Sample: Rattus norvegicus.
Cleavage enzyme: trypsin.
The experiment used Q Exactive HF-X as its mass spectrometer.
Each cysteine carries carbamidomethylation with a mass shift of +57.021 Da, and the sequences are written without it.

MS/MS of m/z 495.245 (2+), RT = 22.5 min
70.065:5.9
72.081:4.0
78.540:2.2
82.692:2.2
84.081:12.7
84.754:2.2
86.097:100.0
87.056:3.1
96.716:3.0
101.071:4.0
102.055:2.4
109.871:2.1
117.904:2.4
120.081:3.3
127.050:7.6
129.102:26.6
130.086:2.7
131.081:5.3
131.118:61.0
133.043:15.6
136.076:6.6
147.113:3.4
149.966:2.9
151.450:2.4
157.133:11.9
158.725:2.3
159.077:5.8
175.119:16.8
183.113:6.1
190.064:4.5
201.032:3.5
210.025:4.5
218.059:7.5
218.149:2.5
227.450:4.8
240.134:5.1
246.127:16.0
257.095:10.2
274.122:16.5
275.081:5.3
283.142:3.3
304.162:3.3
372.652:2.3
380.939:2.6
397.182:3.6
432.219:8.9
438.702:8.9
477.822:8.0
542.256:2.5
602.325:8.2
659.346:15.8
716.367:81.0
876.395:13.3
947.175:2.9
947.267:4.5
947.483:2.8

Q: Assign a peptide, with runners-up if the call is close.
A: {"LCGGGIQER": "99%"}

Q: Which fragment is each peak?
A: 175.119 (y1), 304.162 (y2), 432.219 (y3), 602.325 (y5), 659.346 (y6), 716.367 (y7), 876.395 (y8), 438.702 (y8 2+), 274.122 (b2), 246.127 (a2), 190.064 (int(CG-CO)), 218.059 (int(CG)), 275.081 (int(CGG)), 86.097 (imm. L/I), 101.071 (imm. Q), 102.055 (imm. E), 133.043 (imm. C(cam))

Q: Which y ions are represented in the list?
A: y1, y2, y3, y5, y6, y7 and y8.

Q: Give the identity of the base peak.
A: Ion imm. L/I is the peak at m/z 86.097: the immonium ion of leucine or isoleucine.

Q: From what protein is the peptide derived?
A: Spondin-1 (Spon1, P35446), residues 769 to 777; the same sequence is also encoded elsewhere (other genes: 1).

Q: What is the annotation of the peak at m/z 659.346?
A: The ion at m/z 659.346 is y6, corresponding to the last 6 residues (GGIQER), charge 1+.